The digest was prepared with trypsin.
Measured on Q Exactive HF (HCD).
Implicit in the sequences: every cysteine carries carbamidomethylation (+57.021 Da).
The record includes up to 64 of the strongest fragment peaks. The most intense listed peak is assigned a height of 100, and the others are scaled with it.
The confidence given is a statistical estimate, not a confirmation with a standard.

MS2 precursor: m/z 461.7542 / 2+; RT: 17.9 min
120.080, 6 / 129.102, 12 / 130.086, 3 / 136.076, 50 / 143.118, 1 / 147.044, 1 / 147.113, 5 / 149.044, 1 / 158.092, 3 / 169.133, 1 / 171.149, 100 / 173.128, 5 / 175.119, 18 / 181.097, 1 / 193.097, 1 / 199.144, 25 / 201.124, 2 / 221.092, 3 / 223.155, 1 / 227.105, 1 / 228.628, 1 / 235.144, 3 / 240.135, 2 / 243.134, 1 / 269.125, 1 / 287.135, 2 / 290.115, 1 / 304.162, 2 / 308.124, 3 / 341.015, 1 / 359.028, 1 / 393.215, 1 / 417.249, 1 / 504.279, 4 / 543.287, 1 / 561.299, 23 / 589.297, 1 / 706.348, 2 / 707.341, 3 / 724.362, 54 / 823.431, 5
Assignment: VVYGSIER
Confidence in the match: very strong, 99%
Elemental formula: C41H67N11O13; Matched intensity: 87%; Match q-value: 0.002; Stretches of unproven order: none
Peak identities: imm. Y (136.076); y1-NH3 (158.092); a2 (171.149); int SI-CO (173.128); y1 (175.119); int YG-CO (193.097); b2 (199.144); int SI (201.124); int YG (221.092); int IE (243.134); y2-NH3 (287.135); int YGS-H2O (290.115); y2 (304.162); int YGS (308.124); y3 (417.249); y4 (504.279); y5-H2O (543.287); y5 (561.299); y6-H2O (706.348); y6-NH3 (707.341); y6 (724.362); y7 (823.431)